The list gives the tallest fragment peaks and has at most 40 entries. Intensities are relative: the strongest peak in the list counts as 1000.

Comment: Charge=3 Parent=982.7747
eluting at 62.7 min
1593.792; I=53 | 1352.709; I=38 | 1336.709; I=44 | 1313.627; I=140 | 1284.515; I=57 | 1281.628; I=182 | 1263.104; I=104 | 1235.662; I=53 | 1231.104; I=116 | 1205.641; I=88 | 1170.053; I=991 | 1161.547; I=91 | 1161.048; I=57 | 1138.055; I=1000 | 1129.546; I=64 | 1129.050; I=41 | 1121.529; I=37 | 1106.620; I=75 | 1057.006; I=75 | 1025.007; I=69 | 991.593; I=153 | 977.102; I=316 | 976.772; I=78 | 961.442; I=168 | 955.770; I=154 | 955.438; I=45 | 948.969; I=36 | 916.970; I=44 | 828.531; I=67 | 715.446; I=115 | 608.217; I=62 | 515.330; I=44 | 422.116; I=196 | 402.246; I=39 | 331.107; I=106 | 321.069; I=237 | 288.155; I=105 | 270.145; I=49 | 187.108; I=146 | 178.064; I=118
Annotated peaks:
m/z 402.246: y3 +LNR
m/z 515.330: y4 +I
m/z 715.446: y6 +SL
m/z 828.531: y7 +L
m/z 991.593: y8 +Y
m/z 1106.620: y9 +D
m/z 1235.662: y10 +E
m/z 1336.709: y11 +T
m/z 1593.792: y13 +PC(+57.02)
m/z 948.969: y15++ +RM(+15.99)
m/z 1057.006: y17++ +SE
m/z 1121.529: y18++ +E
m/z 1170.053: y19++ +P
m/z 1263.104: y20++ +K(+58.01)
m/z 1313.627: y21++ +T
m/z 321.069: b2 +C(+57.02)C(+57.02)
m/z 422.116: b3 +T
m/z 608.217: b4 +K(+58.01)
m/z 916.970: y15-CH4SO++
m/z 1025.007: y17-CH4SO++
m/z 1138.055: y19-CH4SO++
m/z 1161.048: y19-H2O++
m/z 1161.547: y19-NH3++
m/z 1231.104: y20-CH4SO++
m/z 1281.628: y21-CH4SO++
m/z 961.442: precursor-CH4SO+++
m/z 976.772: precursor-H2O+++
m/z 977.102: precursor-NH3+++
m/z 270.145: internal TK(+58.01)-H2O
m/z 288.155: internal TK(+58.01)
Assignment: C(+57.02)C(+57.02)TK(+58.01)PESERM(+15.99)PC(+57.02)TEDYLSLILNR, more likely than not, 75%
Measured neutral mass: 2945.302 Da

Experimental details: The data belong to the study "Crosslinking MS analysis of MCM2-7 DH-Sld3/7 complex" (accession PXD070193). This one is from Saccharomyces cerevisiae. Sample details: run type: fraction series; material: purified MCM2-7 double hexamer-Sld3/Sld7 protein complex; treatment: BS3 crosslinking; dose: 5 mM BS3; extract: tryptic peptides, size exclusion enriched crosslinked peptides; fraction: SEC fraction 8. Digestion was done with trypsin. MS used: Orbitrap Fusion Lumos.